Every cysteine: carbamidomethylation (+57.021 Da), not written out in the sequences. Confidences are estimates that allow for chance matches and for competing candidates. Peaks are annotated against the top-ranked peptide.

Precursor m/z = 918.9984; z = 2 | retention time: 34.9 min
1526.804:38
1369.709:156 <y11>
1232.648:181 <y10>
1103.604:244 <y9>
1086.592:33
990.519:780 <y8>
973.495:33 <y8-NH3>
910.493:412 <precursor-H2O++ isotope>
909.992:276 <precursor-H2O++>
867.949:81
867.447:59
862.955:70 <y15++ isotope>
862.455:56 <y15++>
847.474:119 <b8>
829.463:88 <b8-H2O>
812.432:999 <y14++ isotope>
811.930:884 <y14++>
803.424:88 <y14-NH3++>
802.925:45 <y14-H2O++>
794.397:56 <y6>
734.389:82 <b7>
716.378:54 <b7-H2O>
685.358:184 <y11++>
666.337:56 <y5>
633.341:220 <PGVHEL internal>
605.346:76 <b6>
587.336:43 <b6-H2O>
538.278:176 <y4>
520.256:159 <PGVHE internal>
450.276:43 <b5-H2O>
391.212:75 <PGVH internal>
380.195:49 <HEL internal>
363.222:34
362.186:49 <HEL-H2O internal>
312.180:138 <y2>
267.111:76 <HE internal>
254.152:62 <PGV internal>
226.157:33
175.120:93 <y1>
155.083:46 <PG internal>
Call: LTPGVHELPVQQPEHR, probability 99%
Modified residues: none; Molecular formula: C81H129N25O24; Theoretical neutral mass: 1835.9642 Da; Explained intensity: 96%; From protein: Protein delta homolog 1 (DLK1, P80370); Protein positions: 268-283; Species: Homo sapiens; Precursor neutral mass: 1835.982 Da

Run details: This sample is of Homo sapiens origin. Proteins were subjected to digestion with trypsin. Fragmentation was done with HCD.